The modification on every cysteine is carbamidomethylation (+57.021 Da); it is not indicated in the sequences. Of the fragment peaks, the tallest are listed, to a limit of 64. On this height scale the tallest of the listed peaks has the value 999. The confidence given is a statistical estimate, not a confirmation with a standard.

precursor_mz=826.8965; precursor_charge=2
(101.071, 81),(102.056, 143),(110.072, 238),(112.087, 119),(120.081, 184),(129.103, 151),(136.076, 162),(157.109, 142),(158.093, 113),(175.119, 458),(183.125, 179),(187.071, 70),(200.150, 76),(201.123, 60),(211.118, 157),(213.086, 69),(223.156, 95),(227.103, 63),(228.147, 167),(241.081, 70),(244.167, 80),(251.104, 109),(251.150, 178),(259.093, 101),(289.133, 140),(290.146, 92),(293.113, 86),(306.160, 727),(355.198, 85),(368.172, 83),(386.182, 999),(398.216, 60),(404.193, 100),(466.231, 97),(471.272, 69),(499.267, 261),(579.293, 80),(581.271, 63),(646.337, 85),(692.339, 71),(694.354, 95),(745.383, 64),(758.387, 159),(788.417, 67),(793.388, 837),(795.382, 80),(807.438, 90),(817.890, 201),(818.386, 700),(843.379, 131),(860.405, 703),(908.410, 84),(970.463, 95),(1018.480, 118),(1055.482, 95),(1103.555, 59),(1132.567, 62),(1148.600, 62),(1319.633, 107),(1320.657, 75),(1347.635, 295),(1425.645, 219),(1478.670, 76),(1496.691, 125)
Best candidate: RAPSWFDTGLSEMR 0.99
Modifications: none
Molecular formula: C72H109N21O22S
Theoretical neutral mass: 1651.7777 Da
Mass error: +0.5 ppm
Share of listed intensity explained: 58%
Bonds covered: 9 of 13
Protein match: Alpha-crystallin B chain (CRYAB, P02511)
Neutral mass: 1651.778 Da
What each peak is: 175.119 is y1, 306.160 is y2, 692.339 is y6, 793.388 is y7, 908.410 is y8, 1055.482 is y9, 1425.645 is y12, 1496.691 is y13, 228.147 is b2, 745.383 is b6, 860.405 is b7, 1018.480 is b9, 1347.635 is b12, 1478.670 is b13, 157.109 is y1-H2O, 158.093 is y1-NH3, 289.133 is y2-NH3, 211.118 is b2-NH3, 843.379 is b7-NH3, 200.150 is a2, 1319.633 is a12, 817.890 is p-H2O^2, 818.386 is p-NH3^2, 201.123 is LS internal, 102.056 is E immonium, 112.087 is R-NH3 immonium, 120.081 is F immonium

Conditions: organism=Homo sapiens. Ion dissociation was performed by HCD.